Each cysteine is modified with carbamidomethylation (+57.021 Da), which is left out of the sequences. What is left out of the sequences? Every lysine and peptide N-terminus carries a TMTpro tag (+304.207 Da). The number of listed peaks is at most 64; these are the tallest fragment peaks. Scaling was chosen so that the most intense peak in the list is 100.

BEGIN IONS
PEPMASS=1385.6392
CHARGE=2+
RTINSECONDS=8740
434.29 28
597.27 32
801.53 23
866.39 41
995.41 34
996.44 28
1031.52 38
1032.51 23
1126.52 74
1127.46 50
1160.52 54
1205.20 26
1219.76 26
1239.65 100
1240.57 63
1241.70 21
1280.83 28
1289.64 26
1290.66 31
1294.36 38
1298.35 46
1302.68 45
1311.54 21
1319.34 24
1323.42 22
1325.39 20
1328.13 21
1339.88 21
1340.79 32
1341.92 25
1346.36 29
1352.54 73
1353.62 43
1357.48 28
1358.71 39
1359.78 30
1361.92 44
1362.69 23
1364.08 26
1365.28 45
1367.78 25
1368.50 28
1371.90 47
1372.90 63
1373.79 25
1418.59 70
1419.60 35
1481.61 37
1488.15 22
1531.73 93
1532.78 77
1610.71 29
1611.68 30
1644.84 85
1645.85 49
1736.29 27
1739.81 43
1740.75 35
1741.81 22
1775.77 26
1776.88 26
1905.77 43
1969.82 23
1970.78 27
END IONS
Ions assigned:
434.29 b1+
597.27 b2+
801.53 b4+
866.39 y7+
995.41 y8+
996.44 y8+ isotope
1031.52 b6+
1032.51 b6+ isotope
1126.52 y9+
1127.46 y9+ isotope
1160.52 b7+
1239.65 y10+
1240.57 y10+ isotope
1289.64 b8+
1352.54 y11+
1353.62 y11+ isotope
1418.59 b9+
1419.60 b9+ isotope
1481.61 y12+
1531.73 b10+
1532.78 b10+ isotope
1610.71 y13+
1611.68 y13+ isotope
1644.84 b11+
1645.85 b11+ isotope
1739.81 y14+
1740.75 y14+ isotope
1775.77 b12+
1776.88 b12+ isotope
1969.82 y16+
1970.78 y16+ isotope
Ranking: {"EYGFTEEEEIIMEATCLMDR": 0.99}
Elemental formula: C112[13C]7H185N25[15N]2O42S3; Theoretical neutral mass: 2769.2508 Da; Explained intensity: 58%; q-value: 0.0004; From protein: Nesprin-2 (SYNE2, Q8WXH0); Neutral mass: 2769.264 Da; Order not shown by the fragments: G3-F4, T5-E6, A14-R20

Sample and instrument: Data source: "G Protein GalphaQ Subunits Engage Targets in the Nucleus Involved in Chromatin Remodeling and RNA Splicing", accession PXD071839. Species sampled: Homo sapiens. Sample details: strain: HEK293A; material: cells; extract: streptavidin pulldown of biotinylated proteins; multiplexed conditions: Galphaq(Q209L)-TurboID, Galphaq(wild type)-TurboID, TurboID-CaaX control. Enzyme used for proteolysis: trypsin. The peptide ions were fragmented by CID; the mass spectrometer was Orbitrap Fusion. MS2 resolution: low (0.5 m/z tolerance).